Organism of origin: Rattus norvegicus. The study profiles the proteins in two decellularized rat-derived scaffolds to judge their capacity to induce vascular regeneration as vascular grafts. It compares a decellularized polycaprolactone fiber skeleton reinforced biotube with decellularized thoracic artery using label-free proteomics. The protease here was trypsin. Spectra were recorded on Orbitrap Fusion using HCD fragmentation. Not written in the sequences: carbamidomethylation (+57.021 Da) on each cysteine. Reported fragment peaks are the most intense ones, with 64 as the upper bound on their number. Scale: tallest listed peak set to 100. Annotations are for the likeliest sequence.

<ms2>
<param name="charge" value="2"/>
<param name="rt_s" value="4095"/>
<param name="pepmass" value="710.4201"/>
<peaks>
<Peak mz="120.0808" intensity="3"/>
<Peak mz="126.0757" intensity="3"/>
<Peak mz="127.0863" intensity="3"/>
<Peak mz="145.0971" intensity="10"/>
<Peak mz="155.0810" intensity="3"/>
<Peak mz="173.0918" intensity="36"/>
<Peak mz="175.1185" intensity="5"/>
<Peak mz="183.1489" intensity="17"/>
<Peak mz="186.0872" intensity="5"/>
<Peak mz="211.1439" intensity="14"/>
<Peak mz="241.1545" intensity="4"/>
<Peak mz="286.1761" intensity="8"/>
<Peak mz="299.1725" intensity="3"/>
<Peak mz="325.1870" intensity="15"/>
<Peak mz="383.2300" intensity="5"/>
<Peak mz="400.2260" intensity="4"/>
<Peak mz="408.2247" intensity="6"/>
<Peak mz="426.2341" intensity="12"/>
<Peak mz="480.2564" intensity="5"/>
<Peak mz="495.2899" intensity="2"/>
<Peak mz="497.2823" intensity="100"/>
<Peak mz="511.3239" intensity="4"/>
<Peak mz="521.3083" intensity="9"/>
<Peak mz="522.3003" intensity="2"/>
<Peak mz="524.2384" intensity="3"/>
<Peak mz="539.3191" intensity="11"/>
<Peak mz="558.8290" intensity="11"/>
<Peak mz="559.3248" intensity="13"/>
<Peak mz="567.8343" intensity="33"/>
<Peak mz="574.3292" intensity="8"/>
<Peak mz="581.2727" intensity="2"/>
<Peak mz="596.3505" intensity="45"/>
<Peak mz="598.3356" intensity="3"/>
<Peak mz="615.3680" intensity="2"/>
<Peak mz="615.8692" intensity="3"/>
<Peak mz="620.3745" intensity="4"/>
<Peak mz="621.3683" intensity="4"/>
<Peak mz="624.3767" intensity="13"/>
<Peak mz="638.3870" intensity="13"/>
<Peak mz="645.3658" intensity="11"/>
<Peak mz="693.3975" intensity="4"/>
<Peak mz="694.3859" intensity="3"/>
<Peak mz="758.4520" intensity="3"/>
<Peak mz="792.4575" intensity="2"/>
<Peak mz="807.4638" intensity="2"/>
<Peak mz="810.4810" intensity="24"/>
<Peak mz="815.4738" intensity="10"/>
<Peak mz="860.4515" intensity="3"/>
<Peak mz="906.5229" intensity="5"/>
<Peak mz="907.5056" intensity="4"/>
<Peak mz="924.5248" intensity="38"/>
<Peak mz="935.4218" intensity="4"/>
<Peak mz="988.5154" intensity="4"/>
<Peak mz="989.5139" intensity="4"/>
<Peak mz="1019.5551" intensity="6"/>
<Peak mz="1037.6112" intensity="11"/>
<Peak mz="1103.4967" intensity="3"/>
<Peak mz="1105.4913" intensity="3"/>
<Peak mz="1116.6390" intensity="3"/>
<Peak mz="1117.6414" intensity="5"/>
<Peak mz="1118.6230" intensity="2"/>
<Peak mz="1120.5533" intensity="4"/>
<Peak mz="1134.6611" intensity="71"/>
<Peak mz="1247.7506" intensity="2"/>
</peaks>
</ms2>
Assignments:
a2	145.0971
b2-H2O	155.0810
b2	173.0918
y1	175.1185
int. LP-CO	183.1489
int. LP	211.1439
b3	286.1761
int. PLN	325.1870
b4	383.2300
y3	400.2260
int. PLNT	426.2341
y4-NH3	480.2564
y4	497.2823
int. PLNTI	539.3191
y10-H2O++	558.8290
y10-NH3++	559.3248
y10++	567.8343
y5	596.3505
y11-H2O++	615.3680
y11-NH3++	615.8692
y11++	624.3767
int. PLNTIV	638.3870
b7-H2O	693.3975
b8-NH3	807.4638
y7	810.4810
b9-NH3	906.5229
y8-NH3	907.5056
y8	924.5248
y9	1037.6112
y10	1134.6611
y11	1247.7506
Plausible peptides:
* TALPLNTIVPPQR	99%
Theoretical neutral mass: 1418.8245 Da
Share of listed intensity explained: 80%
Backbone bonds with an ion: 9 of 12
Protein match: Translocon-associated protein subunit alpha (Ssr1, Q7TPJ0)
Residues: 139-151
Neutral mass: 1418.826 Da
Termini: one end was not made by the enzyme
Stretches of unproven order: T1-A2, T7-I8, P11-Q12